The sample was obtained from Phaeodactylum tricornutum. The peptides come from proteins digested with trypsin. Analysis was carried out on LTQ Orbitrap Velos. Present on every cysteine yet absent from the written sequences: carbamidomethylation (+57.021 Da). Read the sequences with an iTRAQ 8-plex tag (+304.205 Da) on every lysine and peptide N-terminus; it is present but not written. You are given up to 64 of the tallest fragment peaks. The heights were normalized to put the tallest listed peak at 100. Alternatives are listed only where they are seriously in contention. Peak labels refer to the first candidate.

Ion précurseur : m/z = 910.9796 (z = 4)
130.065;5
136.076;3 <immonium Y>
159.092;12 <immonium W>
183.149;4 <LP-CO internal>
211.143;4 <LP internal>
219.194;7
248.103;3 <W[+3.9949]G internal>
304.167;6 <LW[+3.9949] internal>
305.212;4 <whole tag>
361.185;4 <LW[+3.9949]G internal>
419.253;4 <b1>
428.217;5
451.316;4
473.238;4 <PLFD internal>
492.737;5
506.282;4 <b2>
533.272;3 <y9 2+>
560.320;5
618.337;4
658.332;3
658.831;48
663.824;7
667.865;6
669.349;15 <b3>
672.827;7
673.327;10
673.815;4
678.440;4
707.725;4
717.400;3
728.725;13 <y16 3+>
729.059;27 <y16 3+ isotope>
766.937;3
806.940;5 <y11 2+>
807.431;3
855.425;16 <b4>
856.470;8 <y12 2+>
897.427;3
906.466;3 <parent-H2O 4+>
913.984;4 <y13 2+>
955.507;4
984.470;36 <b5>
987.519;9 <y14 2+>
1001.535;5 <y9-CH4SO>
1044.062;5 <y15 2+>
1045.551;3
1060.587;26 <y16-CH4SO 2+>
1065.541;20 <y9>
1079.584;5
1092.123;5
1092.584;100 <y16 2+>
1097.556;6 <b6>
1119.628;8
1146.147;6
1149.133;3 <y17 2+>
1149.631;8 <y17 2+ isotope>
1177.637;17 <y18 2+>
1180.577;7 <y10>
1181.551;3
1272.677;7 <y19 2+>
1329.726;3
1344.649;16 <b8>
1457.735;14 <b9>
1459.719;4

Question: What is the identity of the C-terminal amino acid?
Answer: Residue: arginine (R).

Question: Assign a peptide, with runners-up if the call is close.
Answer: {"NSYWELW[+3.9949]GLPLFDVKDPASVM[+15.9949]FELR": "85%"}